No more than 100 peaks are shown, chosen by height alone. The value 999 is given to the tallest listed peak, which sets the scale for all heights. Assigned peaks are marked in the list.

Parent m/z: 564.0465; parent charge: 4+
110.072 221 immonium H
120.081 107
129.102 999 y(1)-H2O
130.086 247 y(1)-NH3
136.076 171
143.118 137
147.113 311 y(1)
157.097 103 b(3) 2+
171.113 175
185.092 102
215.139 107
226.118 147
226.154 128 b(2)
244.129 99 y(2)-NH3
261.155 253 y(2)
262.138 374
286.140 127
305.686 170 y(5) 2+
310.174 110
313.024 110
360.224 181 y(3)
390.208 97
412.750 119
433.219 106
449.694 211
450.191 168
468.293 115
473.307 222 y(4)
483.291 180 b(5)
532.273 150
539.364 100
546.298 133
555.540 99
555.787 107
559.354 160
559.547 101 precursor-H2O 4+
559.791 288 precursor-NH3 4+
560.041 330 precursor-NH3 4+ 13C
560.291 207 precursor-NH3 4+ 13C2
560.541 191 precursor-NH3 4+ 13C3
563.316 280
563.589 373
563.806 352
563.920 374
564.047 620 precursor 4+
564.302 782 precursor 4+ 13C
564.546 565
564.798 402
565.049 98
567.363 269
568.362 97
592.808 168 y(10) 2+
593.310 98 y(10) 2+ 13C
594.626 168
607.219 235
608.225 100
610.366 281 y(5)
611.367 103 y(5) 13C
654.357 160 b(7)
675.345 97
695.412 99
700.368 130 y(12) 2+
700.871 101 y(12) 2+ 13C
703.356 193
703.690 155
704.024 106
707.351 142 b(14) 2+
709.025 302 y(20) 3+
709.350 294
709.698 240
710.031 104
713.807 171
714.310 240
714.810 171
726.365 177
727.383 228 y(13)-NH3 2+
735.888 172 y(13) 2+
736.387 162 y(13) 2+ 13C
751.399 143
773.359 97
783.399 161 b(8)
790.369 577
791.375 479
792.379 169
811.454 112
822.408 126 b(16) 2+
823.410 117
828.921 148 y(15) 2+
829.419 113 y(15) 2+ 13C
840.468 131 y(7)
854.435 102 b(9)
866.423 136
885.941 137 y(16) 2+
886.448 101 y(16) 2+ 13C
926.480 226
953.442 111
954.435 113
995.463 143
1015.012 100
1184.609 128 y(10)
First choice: KPSGLNGEASKSQEMVHLVNK
Match confidence: very strong
Mods: none; Chemical formula: C95H161N29O32S; Calculated monoisotopic mass: 2252.1583 Da; Cleavages seen: 15 of 20; Protein match: CD44 antigen (CD44, P16070); Protein positions: 695-715; Taxon: Homo sapiens; Observed mass: 2252.157 Da; Residues whose order the peaks leave open: G4-L5, S10-K11, S12-E14, M15-V16

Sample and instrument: Source species: Homo sapiens. Proteins were proteolysed with trypsin. Fragmentation = HCD.